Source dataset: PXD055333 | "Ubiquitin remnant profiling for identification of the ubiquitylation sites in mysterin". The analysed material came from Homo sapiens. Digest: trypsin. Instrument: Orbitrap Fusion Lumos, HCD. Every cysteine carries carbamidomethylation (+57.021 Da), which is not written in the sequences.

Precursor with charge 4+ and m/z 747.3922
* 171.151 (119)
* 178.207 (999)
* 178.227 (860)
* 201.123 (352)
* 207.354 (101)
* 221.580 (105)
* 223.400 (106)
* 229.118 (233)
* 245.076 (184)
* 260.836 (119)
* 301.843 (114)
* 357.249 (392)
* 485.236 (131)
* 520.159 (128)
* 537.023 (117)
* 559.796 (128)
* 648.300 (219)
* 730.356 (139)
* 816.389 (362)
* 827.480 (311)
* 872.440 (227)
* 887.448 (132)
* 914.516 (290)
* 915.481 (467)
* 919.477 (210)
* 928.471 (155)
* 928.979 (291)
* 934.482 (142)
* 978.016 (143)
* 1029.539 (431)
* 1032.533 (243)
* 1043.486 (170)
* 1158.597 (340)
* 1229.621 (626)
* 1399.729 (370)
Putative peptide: DLQQYVSVVVLDEVGLAEDSPK[GG]MPLK [0.90]
Chemical formula: C132H216N32O44S
Bonds covered: 12 of 25
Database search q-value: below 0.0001
Protein: E3 ubiquitin-protein ligase RNF213 (RNF213, Q63HN8)
Location: 2833-2858
Species: Homo sapiens
Neutral mass: 2985.540 Da
Order not shown by the fragments: D1-L2, V6-V9, L11-V14, G15-L16, P21-M23, P24-K26
Annotation: 1229.62 (y10), 1029.54 (y8), 357.25 (y3), 1399.73 (y12), 816.39 (b7-18), 201.12 (a2), 1158.60 (y9), 827.48 (y6), 928.98 (y16(2+) isotope), 914.52 (y7), 1032.53 (b9), 229.12 (b2), 648.30 (b5), 919.48 (y16-18(2+)), 245.08 (DE internal), 928.47 (y16(2+)), 978.02 (y17(2+)), 485.24 (b4)